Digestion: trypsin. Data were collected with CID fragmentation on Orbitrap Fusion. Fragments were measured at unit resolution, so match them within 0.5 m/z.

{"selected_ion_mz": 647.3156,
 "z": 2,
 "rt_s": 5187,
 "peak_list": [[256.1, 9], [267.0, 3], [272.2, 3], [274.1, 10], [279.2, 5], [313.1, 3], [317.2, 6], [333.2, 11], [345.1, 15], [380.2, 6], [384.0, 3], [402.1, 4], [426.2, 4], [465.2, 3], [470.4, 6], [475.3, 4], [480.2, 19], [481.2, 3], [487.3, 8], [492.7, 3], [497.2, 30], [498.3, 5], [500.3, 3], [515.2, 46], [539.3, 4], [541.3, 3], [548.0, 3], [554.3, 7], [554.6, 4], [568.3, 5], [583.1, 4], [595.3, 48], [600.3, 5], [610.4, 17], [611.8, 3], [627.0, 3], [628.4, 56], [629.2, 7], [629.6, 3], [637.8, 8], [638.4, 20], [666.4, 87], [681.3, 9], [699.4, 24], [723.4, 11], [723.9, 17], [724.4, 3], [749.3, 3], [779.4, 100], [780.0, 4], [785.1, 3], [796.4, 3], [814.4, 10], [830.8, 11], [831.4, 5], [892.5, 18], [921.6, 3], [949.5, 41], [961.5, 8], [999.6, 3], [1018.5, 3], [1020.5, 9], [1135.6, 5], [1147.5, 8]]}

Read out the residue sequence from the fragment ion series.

The 2+ precursor ion, m/z 647.3156, has neutral mass 1292.617 Da.

From a start of water plus a proton (19.018), the y ions read from the C-terminal end:
y? 333.2: +314.2 = a gap (could be K/Q + W, in either order)
y? 480.2: +147.0 = F
y? 595.3: +115.1 = D
y? 666.4: +71.1 = A
y? 779.4: +113.0 = L/I
y? 892.5: +113.1 = L/I
y? 949.5: +57.0 = G
y? 1020.5: +71.0 = A
y? 1135.6: +115.1 = D
The whole peptide (MH+) lies 158.0 above the last y ion, matching a gap (could be A + S, or G + T, in either order)

For the b series, read from the N-terminus and start from a proton (1.007):
b? 274.1: +273.1 = a gap (could be C(+57.02) + L/I, or S + W, in either order)
b? 345.1: +71.0 = A
b? 402.1: +57.0 = G
b? 515.2: +113.1 = L/I
b? 628.4: +113.2 = L/I
b? 699.4: +71.0 = A
b? 814.4: +115.0 = D
b? 961.5: +147.1 = F
b? 1018.5: +57.0 = G
b? 1147.5: +129.0 = E
From the last b ion up to MH+ less water: 128.1 = K/Q

Partial sequence: [158.0]DAGLLADFGE(K/Q). Mass does not tell L from I, so L stands for either.

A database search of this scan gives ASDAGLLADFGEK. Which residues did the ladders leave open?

Gap 158.0 -> AS (158.069)
Total: 1292.625 Da calculated, 1292.617 Da from the precursor.

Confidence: very high
Fragment matches: b3-H2O at 256.1; b3 at 274.1; a4 at 317.2; y3 at 333.2; b4 at 345.1; b5 at 402.1; y9(2+) at 475.3; y4 at 480.2; y4+i at 481.2; b6-H2O at 497.2; b6-H2O+i at 498.3; b6 at 515.2; y11(2+) at 568.3; y5 at 595.3; a7 at 600.3; b7-H2O at 610.4; y12(2+) at 611.8; b7 at 628.4; b7+i at 629.2; parent-H2O(2+) at 638.4; y6 at 666.4; b8-H2O at 681.3; b8 at 699.4; y7 at 779.4; b9-H2O at 796.4; b9 at 814.4; y8 at 892.5; y9 at 949.5; b10 at 961.5; b11 at 1018.5; y10 at 1020.5; y11 at 1135.6; b12 at 1147.5